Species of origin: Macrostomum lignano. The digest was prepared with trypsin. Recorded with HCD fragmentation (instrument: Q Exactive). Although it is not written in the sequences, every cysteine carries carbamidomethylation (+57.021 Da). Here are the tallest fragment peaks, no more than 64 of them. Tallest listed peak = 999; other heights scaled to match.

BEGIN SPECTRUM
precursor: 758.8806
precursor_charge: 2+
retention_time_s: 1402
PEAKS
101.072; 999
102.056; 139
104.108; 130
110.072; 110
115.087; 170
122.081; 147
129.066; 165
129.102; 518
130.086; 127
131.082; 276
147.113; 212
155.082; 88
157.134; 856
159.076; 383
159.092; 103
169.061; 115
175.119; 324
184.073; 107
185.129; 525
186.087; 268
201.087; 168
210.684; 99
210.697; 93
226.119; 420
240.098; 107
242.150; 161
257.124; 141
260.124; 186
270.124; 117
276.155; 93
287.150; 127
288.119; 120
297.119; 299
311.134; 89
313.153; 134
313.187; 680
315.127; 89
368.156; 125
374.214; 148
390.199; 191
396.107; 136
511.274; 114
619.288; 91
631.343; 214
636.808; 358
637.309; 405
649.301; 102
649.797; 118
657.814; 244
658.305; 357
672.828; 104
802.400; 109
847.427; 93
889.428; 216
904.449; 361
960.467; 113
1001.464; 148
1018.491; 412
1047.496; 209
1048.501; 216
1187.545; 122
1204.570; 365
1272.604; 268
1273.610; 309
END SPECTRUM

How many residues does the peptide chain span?
14 residues in total.

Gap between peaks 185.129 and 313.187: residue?
The separation is 128.058, consistent with glutamine (Q) at residue mass 128.059.

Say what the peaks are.
imm. Q = 101.07, imm. E = 102.06, y1-H2O = 129.10, y1-NH3 = 130.09, y1 = 147.11, a2 = 157.13, imm. W = 159.09, b2 = 185.13, y2 = 276.16, b3 = 313.19, y3 = 390.20, y12-H2O++ = 657.81, y12-NH3++ = 658.31, y8 = 847.43, y9 = 904.45, y10-NH3 = 1001.46, y10 = 1018.49, y11-NH3 = 1187.55, y11 = 1204.57

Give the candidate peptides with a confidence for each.
AIQWNGSGANKNEK
Confidence: confident

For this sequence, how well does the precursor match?
The calculated m/z equals 758.8788; accordingly, the error equals +2.4 ppm.

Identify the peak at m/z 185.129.
m/z 185.129 represents b2, namely the first 2 residues (AI), charge 1+.

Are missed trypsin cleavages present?
The count is 1, after K11.

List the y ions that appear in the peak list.
y1, y2, y3, y8, y9, y10 and y11.